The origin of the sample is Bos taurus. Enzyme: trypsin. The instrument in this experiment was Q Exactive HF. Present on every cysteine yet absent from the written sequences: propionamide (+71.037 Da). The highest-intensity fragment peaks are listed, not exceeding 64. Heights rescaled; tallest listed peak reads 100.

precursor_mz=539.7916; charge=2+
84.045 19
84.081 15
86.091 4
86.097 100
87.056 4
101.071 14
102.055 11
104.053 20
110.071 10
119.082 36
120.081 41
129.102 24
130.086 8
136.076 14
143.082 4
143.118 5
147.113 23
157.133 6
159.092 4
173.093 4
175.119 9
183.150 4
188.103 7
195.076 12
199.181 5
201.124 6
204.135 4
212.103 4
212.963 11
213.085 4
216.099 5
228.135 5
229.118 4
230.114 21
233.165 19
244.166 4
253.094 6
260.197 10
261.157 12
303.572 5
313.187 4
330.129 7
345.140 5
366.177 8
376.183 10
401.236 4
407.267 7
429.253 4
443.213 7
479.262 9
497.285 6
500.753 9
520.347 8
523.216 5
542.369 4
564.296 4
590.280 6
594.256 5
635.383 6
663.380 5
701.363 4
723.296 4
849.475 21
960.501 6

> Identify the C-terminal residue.
Lysine, symbol K.

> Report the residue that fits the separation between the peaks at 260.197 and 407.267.
Spacing 147.070 -> phenylalanine (F), residue mass 147.068.

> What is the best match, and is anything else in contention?
TQDVDLFIK
Confidence: very high, 99%

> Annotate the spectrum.
imm(Q-NH3) (84.045), imm(K-NH3) (84.081), imm(L/I) (86.097), imm(Q) (101.071), imm(F) (120.081), y1-H2O+ (129.102), y1-NH3+ (130.086), y1+ (147.113), b2-H2O+ (212.103), b2-NH3+ (213.085), b2+ (230.114), y2+ (260.197), DVD internal (330.129), b3+ (345.140), y3+ (407.267), DVDL internal (443.213), y4+ (520.347), y5+ (635.383), y7+ (849.475), y8-NH3+ (960.501)

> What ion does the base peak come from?
You are looking at imm(L/I) at m/z 86.097, which corresponds to the immonium ion of leucine or isoleucine.

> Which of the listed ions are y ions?
y1, y2, y3, y4, y5 and y7.

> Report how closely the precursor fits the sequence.
The calculated m/z is 539.7926, so the error is -1.8 ppm.

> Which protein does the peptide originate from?
O-phosphoseryl-tRNA(Sec) selenium transferase (SEPSECS, E1BPY3), residues 526 to 534.